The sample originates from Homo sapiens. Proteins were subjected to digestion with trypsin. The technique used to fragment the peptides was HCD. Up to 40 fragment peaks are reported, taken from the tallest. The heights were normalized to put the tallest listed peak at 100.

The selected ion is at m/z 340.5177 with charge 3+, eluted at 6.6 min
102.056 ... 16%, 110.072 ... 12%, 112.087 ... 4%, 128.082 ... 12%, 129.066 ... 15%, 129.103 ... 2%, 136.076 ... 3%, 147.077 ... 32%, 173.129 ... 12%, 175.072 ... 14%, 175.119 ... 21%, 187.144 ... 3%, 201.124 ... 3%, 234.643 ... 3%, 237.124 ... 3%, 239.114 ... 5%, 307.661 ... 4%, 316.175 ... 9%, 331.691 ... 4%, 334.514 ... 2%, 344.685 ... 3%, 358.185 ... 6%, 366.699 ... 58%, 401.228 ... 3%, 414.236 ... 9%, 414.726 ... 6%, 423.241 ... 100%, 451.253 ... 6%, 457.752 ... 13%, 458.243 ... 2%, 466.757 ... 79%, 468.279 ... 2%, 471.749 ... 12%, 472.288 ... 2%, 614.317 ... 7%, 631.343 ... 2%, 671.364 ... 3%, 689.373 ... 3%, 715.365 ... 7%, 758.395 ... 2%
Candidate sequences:
#1 SSLTYHRR [99%]
PTMs: none | Calculated monoisotopic mass: 1018.5308 Da | Matched intensity: 83% | Bonds covered: 6 of 7 | Source protein: Zinc finger protein 765 (ZNF765, Q7L2R6) | Location: 396-403
Ions assigned: 110.07 (imm. H), 112.09 (imm. R-NH3), 136.08 (imm. Y), 147.08 (a(2)+), 173.13 (int SL-CO), 175.07 (b(2)+), 175.12 (y(1)+), 201.12 (int SL), 234.64 (y(3)++), 307.66 (y(4)-NH3++), 316.18 (y(4)++), 334.51 (parent-H2O+++), 358.19 (y(5)-NH3++), 366.70 (y(5)++), 414.24 (y(6)-H2O++), 414.73 (y(6)-NH3++), 423.24 (y(6)++), 451.25 (y(3)-NH3+), 457.75 (y(7)-H2O++), 458.24 (y(7)-NH3++), 466.76 (y(7)++), 468.28 (y(3)+), 614.32 (y(4)-NH3+), 631.34 (y(4)+), 715.37 (y(5)-NH3+)